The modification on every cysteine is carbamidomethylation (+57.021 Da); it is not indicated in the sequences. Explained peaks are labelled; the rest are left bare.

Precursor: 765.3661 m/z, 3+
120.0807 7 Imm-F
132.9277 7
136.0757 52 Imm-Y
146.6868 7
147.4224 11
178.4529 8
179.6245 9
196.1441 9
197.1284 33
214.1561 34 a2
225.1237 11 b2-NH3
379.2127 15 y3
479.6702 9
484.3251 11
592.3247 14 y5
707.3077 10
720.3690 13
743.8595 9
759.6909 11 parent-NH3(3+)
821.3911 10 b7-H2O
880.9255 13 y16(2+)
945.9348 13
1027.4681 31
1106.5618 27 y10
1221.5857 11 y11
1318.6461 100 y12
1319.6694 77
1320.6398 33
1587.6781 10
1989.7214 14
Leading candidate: QLYESAFHPDSGELQNVFGR
Certainty: probable, 90%
Calculated mass: 2293.0764 Da; Share of listed intensity explained: 49%; Stretches of unproven order: Q1-E4, S5-H8, S11-Q15, N16-V17, F18-R20

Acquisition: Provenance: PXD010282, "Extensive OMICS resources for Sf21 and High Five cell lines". The study's record names Spodoptera frugiperda and Trichoplusia ni. Sample details: strain: High Five; material: cells; extract: tryptic peptides, high pH reversed-phase prefractionated; method: MaxQuant Andromeda peak list, HCD FTMS. The sample was digested using trypsin. The peak lists were processed by MaxQuant, which moves fragments of known charge to their 1+ m/z.